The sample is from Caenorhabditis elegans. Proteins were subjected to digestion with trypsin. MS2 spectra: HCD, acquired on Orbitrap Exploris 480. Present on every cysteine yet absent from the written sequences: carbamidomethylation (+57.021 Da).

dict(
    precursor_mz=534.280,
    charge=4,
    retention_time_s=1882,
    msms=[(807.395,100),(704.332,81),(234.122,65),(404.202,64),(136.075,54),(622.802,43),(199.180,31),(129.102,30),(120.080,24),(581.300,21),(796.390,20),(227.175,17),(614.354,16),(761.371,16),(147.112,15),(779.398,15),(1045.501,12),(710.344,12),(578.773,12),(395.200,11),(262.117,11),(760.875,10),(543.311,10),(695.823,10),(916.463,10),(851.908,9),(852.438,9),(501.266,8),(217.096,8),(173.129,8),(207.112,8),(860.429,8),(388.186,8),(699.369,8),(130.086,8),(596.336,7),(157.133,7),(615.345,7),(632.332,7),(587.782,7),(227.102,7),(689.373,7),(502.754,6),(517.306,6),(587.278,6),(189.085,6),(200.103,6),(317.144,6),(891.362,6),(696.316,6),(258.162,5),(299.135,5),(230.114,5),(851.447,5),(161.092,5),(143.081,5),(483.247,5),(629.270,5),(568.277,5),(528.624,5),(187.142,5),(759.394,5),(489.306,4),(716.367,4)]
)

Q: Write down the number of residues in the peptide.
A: Number of residues: 18.

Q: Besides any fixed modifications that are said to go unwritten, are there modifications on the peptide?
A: None.

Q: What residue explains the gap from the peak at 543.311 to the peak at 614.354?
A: Between the peaks lies a gap of 71.043, matching alanine (A), for which the residue mass is 71.037.

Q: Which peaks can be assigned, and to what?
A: y1 +K at 147.11; y4 +NQK at 517.31; y5 +D at 632.33; y6 +F at 779.40; y7 +H at 916.46; y8 +E at 1045.50; y9(2+) +Q at 587.28; y10(2+) +A at 622.80; y11(2+) +Y at 704.33; y12(2+) +I at 760.88; y13(2+) +A at 796.39; y14(2+) +Q at 860.43; b2 +IL at 227.18; b5 +STQ at 543.31; b6 +A at 614.35; y1-H2O at 129.10; y1-NH3 at 130.09; y9-NH3(2+) at 578.77; y11-NH3(2+) at 695.82; y14-NH3(2+) at 851.91; b6-H2O at 596.34; a2 at 199.18; int. ST-CO at 161.09; int. ST at 189.09; int. QA at 200.10; int. TQ at 230.11; int. STQ-H2O at 299.14; int. STQ at 317.14; immonium F at 120.08; immonium Y at 136.08; y9(2+) isotope at 587.78; y12(2+) isotope at 761.37

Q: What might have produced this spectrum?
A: ILSTQAIYAQEHFDNQKK
Probability correct: 99%
Alternative assignments: none